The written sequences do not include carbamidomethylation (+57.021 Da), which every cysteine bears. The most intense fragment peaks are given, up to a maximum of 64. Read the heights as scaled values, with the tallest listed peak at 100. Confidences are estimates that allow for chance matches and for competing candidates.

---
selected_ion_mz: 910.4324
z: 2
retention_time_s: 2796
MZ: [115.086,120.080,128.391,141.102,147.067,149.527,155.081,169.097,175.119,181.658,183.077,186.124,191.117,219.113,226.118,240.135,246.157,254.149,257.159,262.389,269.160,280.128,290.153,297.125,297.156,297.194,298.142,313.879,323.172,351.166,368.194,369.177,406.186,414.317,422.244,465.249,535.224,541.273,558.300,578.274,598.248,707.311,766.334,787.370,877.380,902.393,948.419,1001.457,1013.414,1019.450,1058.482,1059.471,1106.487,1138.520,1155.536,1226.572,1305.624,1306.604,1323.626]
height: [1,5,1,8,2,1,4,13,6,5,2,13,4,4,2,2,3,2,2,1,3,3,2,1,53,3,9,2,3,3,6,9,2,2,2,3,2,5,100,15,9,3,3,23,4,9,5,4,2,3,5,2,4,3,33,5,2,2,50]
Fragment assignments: 558.300 (y5); 297.156 (internal PAQ); 1323.626 (y14); 1155.536 (y12); 787.370 (y8); 578.274 (y12²⁺); 169.097 (internal AP); 369.177 (b4); 298.142 (b3); 902.393 (y9); 141.102 (internal AP-CO); 175.119 (y1); 368.194 (internal APAQ); 1058.482 (y11); 541.273 (y5-NH3); 1226.572 (y13); 155.081 (internal PG); 1001.457 (y10); 1138.520 (y12-NH3); 351.166 (b4-H2O); 323.172 (internal PAPG); 246.157 (y2); 280.128 (b3-H2O); 254.149 (internal PGV); 1305.624 (y14-H2O); 183.077 (b2-H2O); 1306.604 (y14-NH3); 226.118 (internal QP); 240.135 (internal APA)
Proposed sequence: [+42.0106]-SAPAQPAPGVDGGDPSQAR
Estimated confidence: firm, 99%
Mods: acetylation on the N-terminus
Monoisotopic mass: 1818.8497 Da
Mass error: +0.3 ppm
Matched intensity: 80%
Bonds covered: 12 of 18
Species: Mycobacterium tuberculosis

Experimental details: The sample under study is from Mycobacterium tuberculosis H37Rv. Enzymatic digestion was performed using trypsin. Instrument for these spectra: Orbitrap Eclipse.